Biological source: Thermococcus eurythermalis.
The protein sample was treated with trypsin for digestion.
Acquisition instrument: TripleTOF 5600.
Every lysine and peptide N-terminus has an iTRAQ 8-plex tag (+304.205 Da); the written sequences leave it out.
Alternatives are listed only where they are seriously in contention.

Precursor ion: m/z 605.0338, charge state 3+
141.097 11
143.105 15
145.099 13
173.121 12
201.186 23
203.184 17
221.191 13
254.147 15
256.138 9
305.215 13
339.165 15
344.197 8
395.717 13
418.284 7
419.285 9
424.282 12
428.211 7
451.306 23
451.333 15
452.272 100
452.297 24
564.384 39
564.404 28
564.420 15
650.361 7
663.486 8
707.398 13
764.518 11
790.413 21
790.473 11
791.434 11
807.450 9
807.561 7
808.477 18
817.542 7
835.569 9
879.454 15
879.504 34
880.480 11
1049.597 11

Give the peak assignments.
305.22,tag ion
418.28,y5++
424.28,a1
428.21,int. PTGTA
451.31,y1
452.27,b1
564.40,y2
650.36,b3
663.49,y3
707.40,b4
764.52,y4
790.41,b5-H2O
808.48,b5
817.54,y5-H2O
835.57,y5
879.50,b6
1049.60,b8

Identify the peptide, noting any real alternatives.
FPTGTAVATVLK
ID confidence: 0.99

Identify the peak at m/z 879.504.
m/z 879.504 is b6: the first 6 residues (FPTGTA), charge 1+.

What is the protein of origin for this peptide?
Peptide transporter (TEU_02555, A0A097QS58), residues 138 to 149.